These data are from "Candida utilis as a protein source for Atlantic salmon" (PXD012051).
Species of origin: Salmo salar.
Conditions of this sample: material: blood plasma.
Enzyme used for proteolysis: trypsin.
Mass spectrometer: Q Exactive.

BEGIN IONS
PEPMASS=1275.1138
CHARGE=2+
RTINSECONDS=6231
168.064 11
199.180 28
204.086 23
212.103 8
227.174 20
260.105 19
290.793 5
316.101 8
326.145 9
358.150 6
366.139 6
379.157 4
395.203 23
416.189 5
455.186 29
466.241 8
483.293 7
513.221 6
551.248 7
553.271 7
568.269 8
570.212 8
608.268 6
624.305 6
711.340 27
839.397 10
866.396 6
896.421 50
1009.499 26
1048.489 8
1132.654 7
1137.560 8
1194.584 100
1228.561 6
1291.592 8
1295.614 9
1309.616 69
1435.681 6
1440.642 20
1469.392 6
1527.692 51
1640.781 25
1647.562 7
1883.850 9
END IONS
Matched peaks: 199.180 is a_2, 212.103 is int(PN), 227.174 is b_2, 326.145 is int(PNN), 379.157 is int(SAGY), 395.203 is y_3, 455.186 is int(PNNE), 466.241 is y_4, 553.271 is y_5, 568.269 is int(PNNEL), 624.305 is y_6, 711.340 is y_7, 839.397 is y_8, 896.421 is y_9, 1009.499 is y_10, 1137.560 is y_11, 1194.584 is y_12, 1291.592 is y_13-H2O, 1309.616 is y_13, 1440.642 is y_14, 1527.692 is y_15, 1640.781 is y_16, 1883.850 is y_18
Proposed peptide: LLLDPNNELSMN[+0.9840]GQLGQSASAGYR - very strong
Monoisotopic mass: 2548.2228 Da | Explained intensity: 76% | Bond coverage: 16 of 23 | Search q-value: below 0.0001 | Protein's organism: Salmo salar | Measured neutral mass: 2548.213 Da